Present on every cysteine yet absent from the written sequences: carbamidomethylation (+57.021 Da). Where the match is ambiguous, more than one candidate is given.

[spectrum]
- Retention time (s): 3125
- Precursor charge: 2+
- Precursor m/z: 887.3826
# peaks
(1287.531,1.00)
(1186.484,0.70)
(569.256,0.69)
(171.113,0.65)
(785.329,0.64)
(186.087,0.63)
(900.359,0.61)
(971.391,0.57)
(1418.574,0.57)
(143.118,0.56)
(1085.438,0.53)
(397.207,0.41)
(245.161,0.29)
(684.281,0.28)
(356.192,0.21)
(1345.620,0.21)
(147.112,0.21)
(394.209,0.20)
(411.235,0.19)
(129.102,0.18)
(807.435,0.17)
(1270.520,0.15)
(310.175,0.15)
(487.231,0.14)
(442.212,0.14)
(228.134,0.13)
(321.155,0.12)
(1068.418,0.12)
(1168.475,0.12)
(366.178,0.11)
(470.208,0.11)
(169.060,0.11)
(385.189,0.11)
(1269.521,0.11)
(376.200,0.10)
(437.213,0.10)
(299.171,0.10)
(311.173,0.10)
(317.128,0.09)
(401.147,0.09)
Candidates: {"GLGQMTTNADTDGDSYK": 0.99}
Modifications: none
Elemental formula: C71H112N20O31S
Theoretical neutral mass: 1772.7523 Da
Share of listed intensity explained: 83%
Cleavages seen: 14 of 16
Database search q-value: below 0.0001
Source protein: Beta-adducin (Add2, Q9QYB8)
Protein's organism: Mus musculus
Neutral mass: 1772.751 Da
Residues the ladder does not order: G1-L2, G13-D14
Peaks accounted for:
129.102,y1-18
143.118,a2
147.112,y1
171.113,b2
186.087,int. GQ
228.134,b3
299.171,int. LGQ
310.175,y2
317.128,int. GQM
356.192,b4
397.207,y3
470.208,b5-17
487.231,b5
569.256,y5
684.281,y6
785.329,y7
900.359,y8
971.391,y9
1068.418,y10-17
1085.438,y10
1168.475,y11-18
1186.484,y11
1269.521,y12-18
1270.520,y12-18 13C
1287.531,y12
1418.574,y13

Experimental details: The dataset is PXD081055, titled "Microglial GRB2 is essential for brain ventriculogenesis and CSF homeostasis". The sample under study is from Mus musculus. Sample conditions: material: whole brain; genotype: wild type (Grb2 fl/fl control). Digestion of the proteins employed trypsin. Mass spectrometer Q Exactive Plus, fragmentation HCD.